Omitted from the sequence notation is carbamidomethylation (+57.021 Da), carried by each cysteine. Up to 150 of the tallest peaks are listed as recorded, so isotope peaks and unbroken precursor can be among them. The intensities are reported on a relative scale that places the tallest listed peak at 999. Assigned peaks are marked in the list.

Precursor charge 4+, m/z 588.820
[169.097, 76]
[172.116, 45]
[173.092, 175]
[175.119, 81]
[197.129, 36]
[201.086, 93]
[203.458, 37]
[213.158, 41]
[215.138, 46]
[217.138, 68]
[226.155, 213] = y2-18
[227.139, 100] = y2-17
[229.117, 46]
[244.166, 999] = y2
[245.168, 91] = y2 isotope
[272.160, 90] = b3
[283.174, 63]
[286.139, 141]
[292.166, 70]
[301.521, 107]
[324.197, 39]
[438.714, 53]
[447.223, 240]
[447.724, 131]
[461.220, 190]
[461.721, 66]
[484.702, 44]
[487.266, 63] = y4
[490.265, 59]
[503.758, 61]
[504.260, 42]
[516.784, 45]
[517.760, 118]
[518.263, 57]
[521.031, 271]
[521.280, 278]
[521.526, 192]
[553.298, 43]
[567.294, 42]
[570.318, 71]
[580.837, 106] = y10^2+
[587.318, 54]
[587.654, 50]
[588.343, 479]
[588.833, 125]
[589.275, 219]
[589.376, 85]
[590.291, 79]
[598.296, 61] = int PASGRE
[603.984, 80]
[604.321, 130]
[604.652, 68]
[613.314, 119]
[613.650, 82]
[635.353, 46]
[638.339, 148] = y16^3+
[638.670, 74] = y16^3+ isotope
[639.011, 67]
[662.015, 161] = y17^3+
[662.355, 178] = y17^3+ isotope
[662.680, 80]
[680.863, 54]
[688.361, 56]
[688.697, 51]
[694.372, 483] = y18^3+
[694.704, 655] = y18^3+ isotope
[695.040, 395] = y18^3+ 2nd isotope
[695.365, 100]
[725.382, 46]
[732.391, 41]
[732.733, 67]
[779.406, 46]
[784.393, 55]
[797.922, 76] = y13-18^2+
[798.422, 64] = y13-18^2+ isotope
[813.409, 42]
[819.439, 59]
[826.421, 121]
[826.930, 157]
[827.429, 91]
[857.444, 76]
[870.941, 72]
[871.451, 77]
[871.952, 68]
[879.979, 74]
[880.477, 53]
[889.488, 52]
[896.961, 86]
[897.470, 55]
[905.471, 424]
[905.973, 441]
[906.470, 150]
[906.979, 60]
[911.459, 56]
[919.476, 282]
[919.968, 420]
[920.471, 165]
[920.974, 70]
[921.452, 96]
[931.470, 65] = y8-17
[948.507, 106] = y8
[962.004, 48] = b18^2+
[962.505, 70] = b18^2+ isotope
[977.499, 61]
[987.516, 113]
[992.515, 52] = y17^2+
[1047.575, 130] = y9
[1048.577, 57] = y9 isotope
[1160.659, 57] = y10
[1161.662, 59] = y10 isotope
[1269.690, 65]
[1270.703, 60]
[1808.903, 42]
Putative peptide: SALPASGREWHLVARPHGWPK, very likely
Modified residues: none; Elemental formula: C108H162N34O26; Calculated mass: 2351.2400 Da; Cleavages seen: 9 of 20; Observed mass: 2351.251 Da

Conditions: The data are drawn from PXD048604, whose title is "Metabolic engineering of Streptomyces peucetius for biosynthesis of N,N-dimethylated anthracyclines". The sample analysed here came from Streptomyces peucetius subsp. caesius. Digestion protease: trypsin. Instrument used: Q Exactive HF. Fragmentation used: HCD.